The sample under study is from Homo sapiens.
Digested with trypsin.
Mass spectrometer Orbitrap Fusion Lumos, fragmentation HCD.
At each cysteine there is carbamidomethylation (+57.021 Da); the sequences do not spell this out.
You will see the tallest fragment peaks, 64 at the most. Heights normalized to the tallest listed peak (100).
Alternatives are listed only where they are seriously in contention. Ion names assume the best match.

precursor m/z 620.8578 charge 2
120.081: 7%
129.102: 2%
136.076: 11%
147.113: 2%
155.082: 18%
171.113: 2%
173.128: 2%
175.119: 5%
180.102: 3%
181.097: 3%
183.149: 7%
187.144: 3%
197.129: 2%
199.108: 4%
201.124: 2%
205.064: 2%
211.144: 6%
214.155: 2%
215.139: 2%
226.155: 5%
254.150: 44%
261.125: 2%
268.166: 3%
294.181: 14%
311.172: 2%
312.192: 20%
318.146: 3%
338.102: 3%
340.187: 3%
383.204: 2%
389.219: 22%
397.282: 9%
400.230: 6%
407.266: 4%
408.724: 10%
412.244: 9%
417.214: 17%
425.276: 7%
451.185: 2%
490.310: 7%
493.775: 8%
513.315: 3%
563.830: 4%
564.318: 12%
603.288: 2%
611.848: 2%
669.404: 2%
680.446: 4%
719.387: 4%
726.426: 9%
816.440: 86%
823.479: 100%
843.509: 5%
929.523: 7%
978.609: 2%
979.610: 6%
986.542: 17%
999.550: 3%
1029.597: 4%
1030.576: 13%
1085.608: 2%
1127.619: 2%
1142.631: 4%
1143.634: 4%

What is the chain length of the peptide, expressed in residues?
Its length is 11 residues.

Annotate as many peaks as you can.
y1 175.119; y6 719.387; y7 816.440; y7²⁺ 408.724; y8 929.523; y9 1030.576; y10 1127.619; y10²⁺ 564.318; b2 211.144; b3 312.192; b4 425.276; b3-H2O 294.181; b4-H2O 407.266; a2 183.149; a4 397.282; p-H2O²⁺ 611.848; int LPG 268.166

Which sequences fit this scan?
LPTLPGTLCLR
Match probability: 99%

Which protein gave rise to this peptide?
Inhibin beta E chain (INHBE, P58166), residues 131 to 141.

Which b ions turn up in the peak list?
b2, b3 and b4.